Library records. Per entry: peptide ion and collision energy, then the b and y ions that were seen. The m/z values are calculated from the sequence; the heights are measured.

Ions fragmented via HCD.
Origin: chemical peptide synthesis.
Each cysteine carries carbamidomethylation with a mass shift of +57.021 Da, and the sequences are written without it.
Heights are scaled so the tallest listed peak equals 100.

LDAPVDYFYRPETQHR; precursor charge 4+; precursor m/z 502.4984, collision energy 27
- 175.12  3 y1+
- 229.12  32 b2+
- 300.16  7 b3+
- 384.19  2 y6++
- 397.21  3 b4+
- 411.88  3 y9+++
- 462.24  3 y7++
- 466.23  4 y10+++
- 496.28  2 b5+
- 537.60  2 y12+++
- 541.28  2 y4+
- 543.78  33 y8++
- 569.95  100 y13+++
- 593.63  20 y14+++
- 611.30  5 b6+
- 617.31  43 y9++
- 698.84  30 y10++
- 756.35  63 y11++
- 767.38  3 y6+
- 774.37  2 b7+
- 805.89  27 y12++
- 854.42  13 y13++

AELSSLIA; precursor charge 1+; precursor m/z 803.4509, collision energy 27
- 201.09  9 b2+
- 203.14  6 y2+
- 314.17  11 b3+
- 316.22  4 y3+
- 488.24  18 b5+
- 601.32  100 b6+
- 714.40  65 b7+

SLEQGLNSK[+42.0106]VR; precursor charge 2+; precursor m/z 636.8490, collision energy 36
- 175.12  20 y1+
- 201.12  37 b2+
- 274.19  10 y2+
- 330.17  8 b3+
- 444.29  10 y3+
- 531.32  28 y4+
- 628.33  12 b6+
- 645.37  57 y5+
- 758.45  20 y6+
- 815.47  100 y7+
- 943.53  49 y8+
- 1072.57  31 y9+